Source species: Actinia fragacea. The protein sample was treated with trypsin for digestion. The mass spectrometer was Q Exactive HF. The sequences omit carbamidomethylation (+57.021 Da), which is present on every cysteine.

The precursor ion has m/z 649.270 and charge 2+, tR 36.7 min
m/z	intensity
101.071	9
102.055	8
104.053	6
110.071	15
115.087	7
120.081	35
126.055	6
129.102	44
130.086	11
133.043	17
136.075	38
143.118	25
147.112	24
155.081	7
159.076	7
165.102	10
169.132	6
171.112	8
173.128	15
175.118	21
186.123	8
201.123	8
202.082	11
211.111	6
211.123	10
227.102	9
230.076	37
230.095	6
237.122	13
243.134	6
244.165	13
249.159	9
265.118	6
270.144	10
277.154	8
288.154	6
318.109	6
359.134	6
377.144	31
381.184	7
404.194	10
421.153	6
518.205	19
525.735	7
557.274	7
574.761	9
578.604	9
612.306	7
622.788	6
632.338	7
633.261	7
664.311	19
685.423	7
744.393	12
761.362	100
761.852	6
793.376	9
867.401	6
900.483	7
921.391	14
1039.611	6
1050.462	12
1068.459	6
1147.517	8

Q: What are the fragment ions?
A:
ion	m/z
y6	761.362
y1-H2O	129.102
Imm-Y	136.075
b2	230.076
Imm-F	120.081
b3	377.144
y1	147.112
internal CPPY	518.205
y5	664.311
Imm-C(cam)	133.043
y7	921.391
y2	244.165
a2	202.082
y1-NH3	130.086
y3	404.194
y6^2	381.184
internal PYC	421.153
b3-H2O	359.134
y8	1068.459

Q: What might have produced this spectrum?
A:
1. NDFCPPYCPK - almost certain